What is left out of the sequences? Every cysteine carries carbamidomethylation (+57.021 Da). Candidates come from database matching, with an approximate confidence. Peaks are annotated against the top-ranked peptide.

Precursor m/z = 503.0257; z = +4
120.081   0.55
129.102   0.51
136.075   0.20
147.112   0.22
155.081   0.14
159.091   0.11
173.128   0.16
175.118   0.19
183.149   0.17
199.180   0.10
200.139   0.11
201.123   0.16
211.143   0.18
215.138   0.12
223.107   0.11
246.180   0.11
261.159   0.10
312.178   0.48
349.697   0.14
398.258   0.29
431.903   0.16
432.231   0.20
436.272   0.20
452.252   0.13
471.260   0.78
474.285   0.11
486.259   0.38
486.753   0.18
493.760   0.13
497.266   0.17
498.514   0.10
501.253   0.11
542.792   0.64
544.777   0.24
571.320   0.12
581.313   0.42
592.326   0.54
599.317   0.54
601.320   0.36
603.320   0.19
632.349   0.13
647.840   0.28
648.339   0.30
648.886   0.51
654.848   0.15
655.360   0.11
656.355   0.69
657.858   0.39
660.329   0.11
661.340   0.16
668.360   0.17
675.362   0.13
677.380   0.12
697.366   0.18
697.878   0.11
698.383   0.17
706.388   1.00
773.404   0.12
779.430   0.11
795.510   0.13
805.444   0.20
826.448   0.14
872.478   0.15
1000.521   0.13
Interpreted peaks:
- y1 +R, 175.118
- y2 +H, 312.178
- y8++, 486.259
- y9++ +I, 542.792
- y10++ +V, 592.326
- y11++ +Q, 656.355
- y13++ +FV, 779.430
- y15+++ +PS, 581.313
- b2 +PG, 155.081
- b5 +LPS, 452.252
- b6 +F, 599.317
- b7 +V, 698.383
- b8 +Q, 826.448
- y11-NH3++, 647.840
- y12-NH3++, 697.366
- precursor-H2O++++, 498.514
- imm F, 120.081
- y11-NH3++ 13C, 648.339
Hits:
1. PGLPSFVQVIGHPPRDHR, 99%
Molecular formula: C91H141N29O23
Calculated monoisotopic mass: 2008.0755 Da
Explained intensity: 39%
Observed mass: 2008.074 Da
Residues whose order the peaks leave open: P1-G2, P4-S5, G11-D16

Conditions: The sample: run type: standard. The fragments were produced by HCD. Origin: chemical peptide synthesis.